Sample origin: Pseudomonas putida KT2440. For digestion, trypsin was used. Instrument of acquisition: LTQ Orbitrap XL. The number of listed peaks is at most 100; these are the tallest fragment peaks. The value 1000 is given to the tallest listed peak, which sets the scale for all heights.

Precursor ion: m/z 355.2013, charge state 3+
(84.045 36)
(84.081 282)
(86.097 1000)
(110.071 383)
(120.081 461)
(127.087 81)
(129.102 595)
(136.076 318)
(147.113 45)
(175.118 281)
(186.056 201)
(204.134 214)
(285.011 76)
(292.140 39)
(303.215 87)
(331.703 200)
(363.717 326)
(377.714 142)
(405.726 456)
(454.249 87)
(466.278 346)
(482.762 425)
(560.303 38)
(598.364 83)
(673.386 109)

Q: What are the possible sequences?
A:
1. VGPHLDLQGK (prob. 0.99)

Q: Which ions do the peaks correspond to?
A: 84.045 immonium Q-NH3, 84.081 immonium K-NH3, 86.097 immonium L/I, 110.071 immonium H, 129.102 a_2, 147.113 y_1, 204.134 y_2, 292.140 internal-GPH, 405.726 y_7++, 454.249 y_8++, 482.762 y_9++, 560.303 y_5, 673.386 y_6

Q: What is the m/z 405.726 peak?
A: At m/z 405.726: y_7++, corresponding to the last 7 residues (HLDLQGK), charge 2+.